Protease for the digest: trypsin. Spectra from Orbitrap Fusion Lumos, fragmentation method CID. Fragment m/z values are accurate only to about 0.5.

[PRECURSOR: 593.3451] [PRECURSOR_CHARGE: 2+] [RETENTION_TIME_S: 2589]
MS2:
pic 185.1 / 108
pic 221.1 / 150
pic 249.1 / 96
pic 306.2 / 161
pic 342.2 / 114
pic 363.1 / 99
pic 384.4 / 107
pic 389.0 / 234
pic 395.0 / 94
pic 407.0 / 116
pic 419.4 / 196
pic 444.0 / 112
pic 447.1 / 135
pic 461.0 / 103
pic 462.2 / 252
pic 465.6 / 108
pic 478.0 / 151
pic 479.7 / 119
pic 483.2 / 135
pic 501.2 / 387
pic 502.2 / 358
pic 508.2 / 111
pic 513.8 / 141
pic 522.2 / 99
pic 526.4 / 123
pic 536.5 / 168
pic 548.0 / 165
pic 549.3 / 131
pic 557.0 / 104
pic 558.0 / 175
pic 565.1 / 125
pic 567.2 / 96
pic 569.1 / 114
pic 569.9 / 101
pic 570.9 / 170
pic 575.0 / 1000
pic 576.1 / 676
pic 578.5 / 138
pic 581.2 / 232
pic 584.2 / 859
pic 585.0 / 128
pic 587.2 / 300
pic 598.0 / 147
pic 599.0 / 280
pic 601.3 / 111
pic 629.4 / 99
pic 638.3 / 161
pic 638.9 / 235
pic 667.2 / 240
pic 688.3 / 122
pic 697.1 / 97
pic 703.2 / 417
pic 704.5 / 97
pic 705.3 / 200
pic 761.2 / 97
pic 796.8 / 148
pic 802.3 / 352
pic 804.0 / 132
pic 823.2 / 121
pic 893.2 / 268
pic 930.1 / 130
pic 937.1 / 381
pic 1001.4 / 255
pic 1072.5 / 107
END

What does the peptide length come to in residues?
Its length is 12 residues.

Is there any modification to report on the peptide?
No, none.

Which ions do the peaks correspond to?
{"b2+": 185.1, "y9++": 465.6, "b5+": 483.2, "y10++": 501.2, "b6-NH3+": 567.2, "y7+": 703.2, "y8+": 802.3, "y10+": 1001.4, "y11+": 1072.5}

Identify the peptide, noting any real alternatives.
IAAQVTEVVGAK (near certain)

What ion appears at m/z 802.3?
The peak at m/z 802.3 is y8+: the last 8 residues (VTEVVGAK), charge 1+.

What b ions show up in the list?
b2 and b5.